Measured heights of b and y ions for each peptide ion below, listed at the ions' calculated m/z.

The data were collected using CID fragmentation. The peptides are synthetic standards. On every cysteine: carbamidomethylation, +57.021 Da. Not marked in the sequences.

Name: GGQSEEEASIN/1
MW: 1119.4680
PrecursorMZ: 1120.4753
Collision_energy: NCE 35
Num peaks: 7
588.226 36 b6
662.299 36 y6
717.269 125 b7
788.306 428 b8
875.338 428 b9
988.422 999 b10
1006.432 36 y9

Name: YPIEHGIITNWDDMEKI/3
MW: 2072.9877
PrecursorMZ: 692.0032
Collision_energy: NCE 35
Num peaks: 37
260.197 166 y2
261.123 62 b2
349.169 42 b6^2
374.207 42 b3
389.239 83 y3
405.711 83 b7^2
462.253 229 b8^2
468.710 83 y7^2
503.250 125 b4
512.777 562 b9^2
520.280 208 y4
525.732 187 y8^2
569.798 999 b10^2
576.255 333 y9^2
632.798 416 y10^2
635.307 624 y5
640.309 270 b5
662.838 500 b11^2
697.330 42 b6
717.850 21 y12^2
720.351 229 b12^2
750.334 603 y6
777.865 146 b13^2
786.380 104 y13^2
810.414 624 b7
843.385 208 b14^2
850.901 42 y14^2
907.443 853 y15^2
923.499 562 b8
936.413 562 y7
955.969 166 y16^2
971.954 791 b16^2
1024.546 562 b9
1050.456 395 y8
1138.589 458 b10
1151.504 312 y9
1264.588 83 y10

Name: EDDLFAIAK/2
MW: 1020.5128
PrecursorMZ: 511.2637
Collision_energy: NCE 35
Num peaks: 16
147.113 10 y1
201.639 10 y4^2
218.150 420 y2
245.077 20 b2
331.234 230 y3
331.715 30 y6^2
360.104 20 b3
389.229 30 y7^2
402.271 849 y4
473.188 30 b4
549.340 999 y5
620.256 20 b5
662.424 70 y6
777.451 100 y7
804.377 40 b7
875.415 10 b8

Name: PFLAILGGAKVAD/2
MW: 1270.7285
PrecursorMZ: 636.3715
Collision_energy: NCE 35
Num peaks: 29
205.082 40 y2
245.128 70 b2
304.150 40 y3
358.213 130 b3
365.708 20 y8^2
422.250 20 y9^2
429.250 180 b4
432.245 60 y4
457.769 30 y10^2
484.800 60 b10^2
503.282 80 y5
514.311 70 y11^2
534.334 370 b11^2
542.334 440 b5
560.304 210 y6
569.853 440 b12^2
587.845 80 y12^2
617.325 999 y7
655.418 350 b6
712.439 230 b7
730.409 310 y8
769.461 110 b8
840.498 170 b9
843.493 130 y9
914.531 130 y10
968.593 170 b10
1027.615 90 y11
1067.661 280 b11
1138.698 40 b12

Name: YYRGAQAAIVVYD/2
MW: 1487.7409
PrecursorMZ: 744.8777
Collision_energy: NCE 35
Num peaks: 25
297.108 390 y2
370.180 20 b6^2
396.177 160 y3
441.217 50 b8^2
483.235 80 b3
495.245 200 y4
497.759 280 b9^2
540.257 200 b4
547.293 989 b10^2
581.814 10 y11^2
596.827 999 b11^2
608.329 80 y5
611.294 160 b5
663.346 20 y12^2
678.359 460 b12^2
679.366 420 y6
739.352 20 b6
810.389 70 b7
878.462 30 y8
881.426 200 b8
994.510 669 b9
1006.520 10 y10
1093.579 679 b10
1162.621 10 y11
1192.647 639 b11

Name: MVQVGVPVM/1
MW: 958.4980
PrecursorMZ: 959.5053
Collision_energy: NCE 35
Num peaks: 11
346.180 30 y3
359.175 50 b3
445.248 10 y4
458.243 50 b4
502.269 10 y5
515.265 90 b5
601.338 30 y6
614.333 999 b6
711.386 30 b7
729.396 40 y7
810.454 160 b8